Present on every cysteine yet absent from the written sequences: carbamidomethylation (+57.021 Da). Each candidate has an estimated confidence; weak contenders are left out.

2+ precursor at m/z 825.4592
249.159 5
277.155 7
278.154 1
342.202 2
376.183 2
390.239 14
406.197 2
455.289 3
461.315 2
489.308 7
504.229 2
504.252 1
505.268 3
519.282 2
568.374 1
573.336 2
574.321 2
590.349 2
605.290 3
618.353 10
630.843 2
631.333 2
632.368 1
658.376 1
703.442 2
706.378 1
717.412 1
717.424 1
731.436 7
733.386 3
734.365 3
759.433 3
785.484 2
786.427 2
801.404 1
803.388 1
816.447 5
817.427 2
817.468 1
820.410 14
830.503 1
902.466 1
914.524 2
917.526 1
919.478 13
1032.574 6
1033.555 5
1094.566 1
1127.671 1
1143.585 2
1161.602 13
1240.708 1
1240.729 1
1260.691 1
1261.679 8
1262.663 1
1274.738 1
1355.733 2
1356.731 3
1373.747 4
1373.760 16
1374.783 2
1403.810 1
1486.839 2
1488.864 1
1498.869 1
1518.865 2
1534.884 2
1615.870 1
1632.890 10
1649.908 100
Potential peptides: unassigned
Precursor neutral mass: 1648.904 Da

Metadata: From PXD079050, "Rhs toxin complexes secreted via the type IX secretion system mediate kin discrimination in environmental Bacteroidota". Derived from Chryseobacterium nematophagum. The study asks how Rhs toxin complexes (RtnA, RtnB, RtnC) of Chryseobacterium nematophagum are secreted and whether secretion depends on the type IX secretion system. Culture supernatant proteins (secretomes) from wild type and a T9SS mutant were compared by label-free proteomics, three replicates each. Sample details: material: culture supernatant (secreted proteins); genotype: wild type; time: overnight culture; extract: TCA precipitation. Digestion: trypsin. For these measurements the instrument was timsTOF HT.